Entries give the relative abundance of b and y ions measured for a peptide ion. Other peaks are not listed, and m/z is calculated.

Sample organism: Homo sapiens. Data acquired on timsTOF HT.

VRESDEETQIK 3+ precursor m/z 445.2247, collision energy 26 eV
256.177 43 b2
260.197 41 y2
294.143 45 b5^2+
472.251 70 b4
489.303 27 y4
587.278 100 b5
617.799 19 y10^2+
618.346 37 y5
716.321 31 b6
747.388 23 y6
845.364 28 b7
946.411 32 b8

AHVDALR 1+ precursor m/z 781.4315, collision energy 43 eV
209.103 100 b2
288.203 87 y2
308.172 54 b3
359.240 69 y3
423.199 89 b4
474.267 31 y4
494.236 69 b5
573.336 32 y5
607.320 49 b6

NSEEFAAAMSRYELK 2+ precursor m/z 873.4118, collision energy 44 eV
331.125 60 b3
389.239 84 y3
460.167 65 b4
607.236 100 b5
678.273 88 b6
708.404 35 y5
795.436 55 y6
926.476 57 y7
997.514 43 y8
1068.551 51 y9
1139.588 45 y10
1286.656 51 y11
1415.699 75 y12

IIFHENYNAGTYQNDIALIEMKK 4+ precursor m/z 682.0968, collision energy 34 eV
227.175 53 b2
511.303 58 b4
530.807 44 y9^2+
535.291 47 y4
651.858 56 y11^2+
733.390 41 y12^2+
754.388 41 b6
761.459 64 y6
812.424 100 y14^2+
832.496 55 y7
917.452 37 b7
945.580 41 y8
1031.495 24 b8
1060.607 41 y9
1102.532 35 b9
1160.566 43 b20^2+
1465.772 32 y12

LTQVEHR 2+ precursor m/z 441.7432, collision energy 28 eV
312.178 40 y2
343.198 12 b3
441.220 55 y3
540.289 36 y4
668.347 100 y5
769.395 77 y6

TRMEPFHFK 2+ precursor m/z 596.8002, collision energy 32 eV
431.240 75 y3
518.239 100 b4
675.361 61 y5
762.360 97 b6
804.404 58 y6
899.419 81 b7
1046.488 35 b8

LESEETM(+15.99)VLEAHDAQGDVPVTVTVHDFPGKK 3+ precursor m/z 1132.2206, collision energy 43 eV
429.282 94 y4
689.299 69 b6
762.433 60 y14^2+
828.436 38 y7
850.378 67 b15^2+
985.936 49 b18^2+
1028.552 100 y9
1174.088 68 y22^2+
1327.737 32 y12
1410.156 78 b26^2+

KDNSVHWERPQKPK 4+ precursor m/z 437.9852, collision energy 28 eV
244.129 40 b2
244.166 60 y2
358.172 46 b3
534.801 100 y8^2+
544.273 28 b5
597.372 63 y5
603.331 61 y9^2+
652.865 92 y10^2+
689.337 54 b11^2+
696.381 58 y11^2+
753.384 28 b12^2+
753.473 23 y6
882.516 31 y7
1068.595 62 y8

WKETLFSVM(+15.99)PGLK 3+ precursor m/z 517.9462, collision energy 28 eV
414.271 100 y4
545.272 34 b4
561.307 29 y5
658.356 45 b5
660.375 53 y6
683.376 36 y12^2+
747.407 28 y7
894.475 15 y8

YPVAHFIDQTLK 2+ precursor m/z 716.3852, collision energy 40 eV
261.123 100 b2
360.192 32 b3
361.245 72 y3
431.229 42 b4
568.288 70 b5
604.330 57 y5
715.356 84 b6
717.414 40 y6
828.440 68 b7
864.483 49 y7
943.467 66 b8
1001.541 73 y8
1071.526 26 b9
1072.579 55 y9
1171.647 30 y10
1172.573 45 b10

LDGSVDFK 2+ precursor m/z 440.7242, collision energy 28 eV
229.118 8 b2
286.140 4 b3
294.181 38 y2
373.172 5 b4
409.208 51 y3
508.277 24 y4
587.267 6 b6
595.309 14 y5
652.330 79 y6
767.357 100 y7

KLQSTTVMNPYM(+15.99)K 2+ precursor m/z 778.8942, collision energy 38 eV
370.245 100 b3
558.325 48 b5
668.307 62 y5
758.441 44 b7
799.348 71 y6
898.416 49 y7
999.464 76 y8
1003.524 40 b9
1100.511 50 y9
1187.543 63 y10
1263.640 39 b11
1315.602 56 y11